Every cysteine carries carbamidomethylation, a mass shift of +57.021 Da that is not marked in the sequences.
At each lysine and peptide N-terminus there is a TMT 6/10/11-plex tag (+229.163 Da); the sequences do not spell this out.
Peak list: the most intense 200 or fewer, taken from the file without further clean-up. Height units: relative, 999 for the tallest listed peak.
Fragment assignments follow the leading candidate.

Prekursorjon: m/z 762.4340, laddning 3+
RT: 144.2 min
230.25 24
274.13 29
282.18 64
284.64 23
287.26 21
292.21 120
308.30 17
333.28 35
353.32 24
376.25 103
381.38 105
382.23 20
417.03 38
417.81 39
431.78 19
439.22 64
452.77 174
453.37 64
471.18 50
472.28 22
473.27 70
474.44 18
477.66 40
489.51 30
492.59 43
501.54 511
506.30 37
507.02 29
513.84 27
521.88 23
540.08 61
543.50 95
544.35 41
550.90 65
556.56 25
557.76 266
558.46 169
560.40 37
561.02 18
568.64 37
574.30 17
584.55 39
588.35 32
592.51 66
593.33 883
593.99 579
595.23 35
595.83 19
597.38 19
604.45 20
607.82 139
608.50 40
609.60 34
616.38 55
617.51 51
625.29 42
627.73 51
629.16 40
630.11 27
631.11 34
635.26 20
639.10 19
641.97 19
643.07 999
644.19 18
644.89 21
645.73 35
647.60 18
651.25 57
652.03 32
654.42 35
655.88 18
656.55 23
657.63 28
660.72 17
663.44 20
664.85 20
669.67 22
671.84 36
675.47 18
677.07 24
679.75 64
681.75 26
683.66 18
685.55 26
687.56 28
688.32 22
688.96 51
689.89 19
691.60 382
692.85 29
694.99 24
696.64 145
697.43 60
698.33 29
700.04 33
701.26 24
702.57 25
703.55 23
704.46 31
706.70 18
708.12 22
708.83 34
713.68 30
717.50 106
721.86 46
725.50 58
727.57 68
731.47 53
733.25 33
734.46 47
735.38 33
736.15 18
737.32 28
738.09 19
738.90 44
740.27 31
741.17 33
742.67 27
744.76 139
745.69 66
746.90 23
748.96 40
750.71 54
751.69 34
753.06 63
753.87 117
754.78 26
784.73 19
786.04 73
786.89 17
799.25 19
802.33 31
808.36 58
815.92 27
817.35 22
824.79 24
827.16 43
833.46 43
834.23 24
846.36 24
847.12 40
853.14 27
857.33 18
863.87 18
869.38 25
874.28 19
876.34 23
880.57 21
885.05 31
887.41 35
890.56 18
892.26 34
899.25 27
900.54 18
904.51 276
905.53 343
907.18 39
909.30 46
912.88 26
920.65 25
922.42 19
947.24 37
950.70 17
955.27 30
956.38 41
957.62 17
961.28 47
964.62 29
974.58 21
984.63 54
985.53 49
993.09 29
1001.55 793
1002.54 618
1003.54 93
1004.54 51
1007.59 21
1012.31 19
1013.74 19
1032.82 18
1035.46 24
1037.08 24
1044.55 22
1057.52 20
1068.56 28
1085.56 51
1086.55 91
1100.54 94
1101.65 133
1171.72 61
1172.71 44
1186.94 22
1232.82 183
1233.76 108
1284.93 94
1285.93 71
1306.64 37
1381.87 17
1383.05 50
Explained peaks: 1100.54 -> y10, 287.26 -> b1 +G, 833.46 -> b7, 557.76 -> b10++ +APL, 593.33 -> b11++ +A, 452.77 -> y8++ or b8++, 501.54 -> y9++ or b9++, 643.07 -> b12++ or y12++, 691.60 -> b13++ or y13++, 753.87 -> y15-NH3++ or y15-H2O++, 904.51 -> b8 or y8, 1001.55 -> b9 or y9
Top candidate: GLAPPPAAPLAVPPVFAEADR - secure, 99%
PTMs: only the fixed ones | From protein: Protein kinase domain-containing protein (PAPYR_1311, A0ABQ8USM6) | Protein positions: 232-252 | Observed mass: 2284.280 Da | Order not shown by the fragments: L2-A7, A8-L10, V12-R21

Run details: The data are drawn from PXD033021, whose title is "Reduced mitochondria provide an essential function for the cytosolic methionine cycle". The sample was sourced from Paratrimastix pyriformis. Sample details: material: cells; tmt channels: differential centrifugation subcellular fractions (LOPIT). The proteins had been digested by trypsin. The spectra come from Orbitrap Fusion, and fragmentation was by CID. MS2 resolution: low (0.5 m/z tolerance).